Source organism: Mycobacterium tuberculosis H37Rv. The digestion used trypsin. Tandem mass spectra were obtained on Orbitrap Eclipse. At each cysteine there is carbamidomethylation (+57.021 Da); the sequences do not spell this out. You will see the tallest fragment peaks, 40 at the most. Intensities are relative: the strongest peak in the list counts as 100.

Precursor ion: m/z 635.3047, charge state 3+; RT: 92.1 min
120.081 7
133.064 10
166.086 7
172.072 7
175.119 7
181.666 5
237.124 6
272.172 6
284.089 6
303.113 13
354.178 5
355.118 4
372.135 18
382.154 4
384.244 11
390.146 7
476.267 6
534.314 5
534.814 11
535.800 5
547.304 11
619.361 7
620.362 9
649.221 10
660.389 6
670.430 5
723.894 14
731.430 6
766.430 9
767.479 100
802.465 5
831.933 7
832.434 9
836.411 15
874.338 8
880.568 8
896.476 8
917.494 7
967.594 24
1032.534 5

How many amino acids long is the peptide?
The peptide is 17 residues long.

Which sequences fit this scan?
RCDCGPQLDAALAMVAR
Probability: 99%

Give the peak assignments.
mz,ion
175.12,y(1)
476.27,y(4)
547.30,y(5)
649.22,b(5)
660.39,y(6)
731.43,y(7)
802.47,y(8)
874.34,b(7)
917.49,y(9)
Probable second peptide in the scan: NGMSIPPALTLR (2+, m/z 635.35): b(2) 172.07, b(3) 303.11, b(4) 390.15, y(6) 670.43, y(7) 767.48, y(8) 880.57, y(9) 967.59